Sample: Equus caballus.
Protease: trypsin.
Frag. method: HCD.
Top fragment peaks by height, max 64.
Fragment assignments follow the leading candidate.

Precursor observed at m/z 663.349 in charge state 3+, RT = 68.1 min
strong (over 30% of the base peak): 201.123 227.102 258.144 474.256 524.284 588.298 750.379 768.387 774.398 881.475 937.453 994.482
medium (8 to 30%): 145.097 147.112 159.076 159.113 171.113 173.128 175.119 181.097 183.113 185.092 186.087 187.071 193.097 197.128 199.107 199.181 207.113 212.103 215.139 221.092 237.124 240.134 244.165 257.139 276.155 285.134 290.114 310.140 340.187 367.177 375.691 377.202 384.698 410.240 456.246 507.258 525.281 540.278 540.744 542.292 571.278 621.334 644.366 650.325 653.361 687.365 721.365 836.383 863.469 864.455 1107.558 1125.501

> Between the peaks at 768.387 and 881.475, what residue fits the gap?
The gap is 113.088, which matches leucine or isoleucine (L/I), residue mass 113.084.

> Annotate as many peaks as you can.
147.112 [y1 +K], 276.155 [y2 +E], 377.202 [y3 +T], 474.256 [y4 +P], 588.298 [y5 +N], 687.365 [y6 +V], 774.398 [y7 +S], 937.453 [y8 +Y], 994.482 [y9 +G], 1107.558 [y10 +L], 542.292 [b5], 768.387 [b7 +PE], 384.698 [b7(2+)], 881.475 [b8 +L], 258.144 [y2-H2O], 456.246 [y4-H2O], 340.187 [b3-NH3], 410.240 [b4-H2O], 524.284 [b5-H2O], 621.334 [b6-H2O], 750.379 [b7-H2O], 375.691 [b7-H2O(2+)], 863.469 [b8-H2O], 201.123 [a2], 171.113 [internal LG], 181.097 [internal PT-H2O], 186.087 [internal AN], 193.097 [internal GY-CO], 199.107 [internal PT], 212.103 [internal NP], 221.092 [internal GY], 227.102 [internal PE]

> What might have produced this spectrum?
EVKANPELLGYSVNPTEK
Certainty: very high, 99%
Also possible: none found
Likely interfering peptide: SLGMTDAFEQAR (2+, m/z 663.31): 175.119 [y1], 650.325 [y5], 721.365 [y6], 836.383 [y7], 1125.501 [y10]